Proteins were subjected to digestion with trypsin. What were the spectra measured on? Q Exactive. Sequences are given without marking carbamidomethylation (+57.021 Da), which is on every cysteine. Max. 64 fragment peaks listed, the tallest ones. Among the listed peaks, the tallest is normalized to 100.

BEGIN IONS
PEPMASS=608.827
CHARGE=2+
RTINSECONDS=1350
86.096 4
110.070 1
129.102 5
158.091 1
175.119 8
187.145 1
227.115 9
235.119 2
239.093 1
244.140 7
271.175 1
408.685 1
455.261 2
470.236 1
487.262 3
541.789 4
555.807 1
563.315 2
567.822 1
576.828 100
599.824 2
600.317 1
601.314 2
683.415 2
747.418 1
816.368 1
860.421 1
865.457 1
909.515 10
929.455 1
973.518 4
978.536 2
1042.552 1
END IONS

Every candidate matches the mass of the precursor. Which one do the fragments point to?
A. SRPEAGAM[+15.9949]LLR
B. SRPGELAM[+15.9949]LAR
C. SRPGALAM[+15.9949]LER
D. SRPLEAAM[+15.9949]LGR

Option A: SRPEAGAM[+15.9949]LLR.

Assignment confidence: 99%
Fragment annotation: 86.096: Imm-L/I, 158.091: y1-NH3, 175.119: y1, 227.115: b2-NH3, 244.140: b2, 271.175: y2-NH3, 408.685: b8^2, 455.261: y9-CH4SO^2, 470.236: b4, 487.262: y9^2, 576.828: prec-CH4SO^2, 599.824: prec-H2O^2, 600.317: prec-NH3^2, 747.418: y7, 816.368: b8, 865.457: b9-CH4SO, 909.515: y9-CH4SO, 929.455: b9, 973.518: y9, 978.536: b10-CH4SO